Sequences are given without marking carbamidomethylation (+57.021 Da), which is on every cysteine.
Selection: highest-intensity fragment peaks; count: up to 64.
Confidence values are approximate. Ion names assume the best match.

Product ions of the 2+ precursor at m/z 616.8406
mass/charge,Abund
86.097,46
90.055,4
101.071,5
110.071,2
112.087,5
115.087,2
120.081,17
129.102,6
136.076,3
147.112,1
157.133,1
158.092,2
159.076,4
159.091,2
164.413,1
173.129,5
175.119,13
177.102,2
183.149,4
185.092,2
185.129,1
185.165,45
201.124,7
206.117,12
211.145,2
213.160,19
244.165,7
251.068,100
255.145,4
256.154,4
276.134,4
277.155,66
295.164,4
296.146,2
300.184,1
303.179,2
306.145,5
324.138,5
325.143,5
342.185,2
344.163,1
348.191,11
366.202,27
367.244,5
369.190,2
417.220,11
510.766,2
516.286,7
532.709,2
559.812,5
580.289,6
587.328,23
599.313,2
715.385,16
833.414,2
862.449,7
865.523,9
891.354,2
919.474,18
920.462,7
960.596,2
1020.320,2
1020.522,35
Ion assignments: 86.097 imm. L/I; 185.165 a2; 1020.522 y9; 587.328 y5; 213.160 b2; 919.474 y8; 120.081 imm. F; 715.385 y6; 175.119 y1; 417.220 y3; 862.449 y7; 201.124 int(VT); 516.286 y4; 101.071 imm. Q; 173.129 int(VT-CO); 306.145 int(TGF); 112.087 imm. R-NH3; 159.076 int(TG); 276.134 int(FQ); 510.766 y9++; 158.092 y1-NH3; 303.179 y2
Interpretation: LVTGFQAVNQR
Match probability: 99%
PTMs: none; Monoisotopic mass: 1231.6673 Da; Error: -0.5 ppm; Share of listed intensity explained: 48%; Bonds covered: 9 of 10; Source protein: 3-hydroxyacyl-CoA dehydrogenase (MXAN_5136, Q1D233); Organism: Myxococcus xanthus; Observed mass: 1231.667 Da; Order taken from the database: L1-V2

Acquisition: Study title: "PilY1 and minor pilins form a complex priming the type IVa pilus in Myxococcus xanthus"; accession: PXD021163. In terms of species, the sample is from Myxococcus xanthus DK 1622. The sample: strain: DK1622 derivative. The digestion used trypsin. The instrument in this experiment was Q Exactive.